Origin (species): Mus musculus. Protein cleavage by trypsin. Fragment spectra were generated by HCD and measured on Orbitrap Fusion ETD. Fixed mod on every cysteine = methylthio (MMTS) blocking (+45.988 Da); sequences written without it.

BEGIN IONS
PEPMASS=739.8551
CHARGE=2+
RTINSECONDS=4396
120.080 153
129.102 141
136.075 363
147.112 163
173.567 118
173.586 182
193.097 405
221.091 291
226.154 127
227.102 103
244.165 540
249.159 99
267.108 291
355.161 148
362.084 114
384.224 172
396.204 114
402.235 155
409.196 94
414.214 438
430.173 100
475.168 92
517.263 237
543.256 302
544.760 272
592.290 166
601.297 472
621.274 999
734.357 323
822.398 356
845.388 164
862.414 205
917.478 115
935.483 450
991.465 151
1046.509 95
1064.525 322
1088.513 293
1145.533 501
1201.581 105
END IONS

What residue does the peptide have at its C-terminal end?
Lysine (K)

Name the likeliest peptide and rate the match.
#1 GYLGPEQLPDCLK (0.99)

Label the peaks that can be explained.
129.102 is y1-H2O+ | 136.075 is imm(Y) | 147.112 is y1+ | 193.097 is a2+ | 221.091 is b2+ | 227.102 is internal PE | 355.161 is internal PEQ | 362.084 is internal PDC | 409.196 is y3+ | 475.168 is internal LPDC | 544.760 is y9++ | 621.274 is y5+ | 734.357 is y6+ | 845.388 is y7-NH3+ | 862.414 is y7+ | 991.465 is y8+ | 1088.513 is y9+ | 1145.533 is y10+

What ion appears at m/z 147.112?
The identity of the m/z 147.112 peak is y1+: the last residue (K), charge 1+.

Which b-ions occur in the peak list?
b2.

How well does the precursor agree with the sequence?
We calculate m/z 739.8545, so the error is +0.8 ppm.